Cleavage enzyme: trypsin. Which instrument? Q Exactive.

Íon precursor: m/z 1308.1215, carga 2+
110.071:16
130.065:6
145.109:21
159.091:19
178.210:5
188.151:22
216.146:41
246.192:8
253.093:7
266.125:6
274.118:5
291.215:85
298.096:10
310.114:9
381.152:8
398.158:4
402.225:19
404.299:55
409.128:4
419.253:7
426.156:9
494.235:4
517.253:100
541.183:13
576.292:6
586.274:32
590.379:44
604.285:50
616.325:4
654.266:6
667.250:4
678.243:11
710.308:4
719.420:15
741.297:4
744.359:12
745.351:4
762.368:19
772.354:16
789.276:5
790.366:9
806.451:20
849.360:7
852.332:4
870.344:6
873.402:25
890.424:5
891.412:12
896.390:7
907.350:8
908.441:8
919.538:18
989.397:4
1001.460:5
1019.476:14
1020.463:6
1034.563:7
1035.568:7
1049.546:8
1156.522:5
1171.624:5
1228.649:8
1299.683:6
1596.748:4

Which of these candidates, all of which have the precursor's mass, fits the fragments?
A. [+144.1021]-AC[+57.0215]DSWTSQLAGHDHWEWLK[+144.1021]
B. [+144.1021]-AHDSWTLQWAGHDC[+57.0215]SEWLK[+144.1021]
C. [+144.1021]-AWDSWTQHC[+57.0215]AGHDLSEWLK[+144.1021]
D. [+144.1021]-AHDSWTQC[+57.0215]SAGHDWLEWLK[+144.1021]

Pick C, [+144.1021]-AWDSWTQHC[+57.0215]AGHDLSEWLK[+144.1021].

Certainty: 0.99
Identified fragments:
m/z 110.071: imm. H
m/z 145.109: intact tag
m/z 159.091: imm. W
m/z 188.151: a(1)+
m/z 216.146: b(1)+
m/z 253.093: internal HD
m/z 266.125: internal QH
m/z 274.118: internal SW
m/z 291.215: y(1)+
m/z 298.096: internal HC[+57.0215]
m/z 310.114: internal GHD
m/z 381.152: internal AGHD
m/z 402.225: b(2)+
m/z 404.299: y(2)+
m/z 426.156: internal QHC[+57.0215]
m/z 517.253: b(3)+
m/z 576.292: a(4)+
m/z 586.274: b(4)-H2O+
m/z 590.379: y(3)+
m/z 604.285: b(4)+
m/z 719.420: y(4)+
m/z 762.368: a(5)+
m/z 772.354: b(5)-H2O+
m/z 790.366: b(5)+
m/z 806.451: y(5)+
m/z 873.402: b(6)-H2O+
m/z 891.412: b(6)+
m/z 896.390: b(14)-H2O++
m/z 919.538: y(6)+
m/z 1001.460: b(7)-H2O+
m/z 1019.476: b(7)+
m/z 1034.563: y(7)+
m/z 1035.568: y(7)+ iso1
m/z 1156.522: b(8)+
m/z 1171.624: y(8)+
m/z 1228.649: y(9)+
m/z 1299.683: y(10)+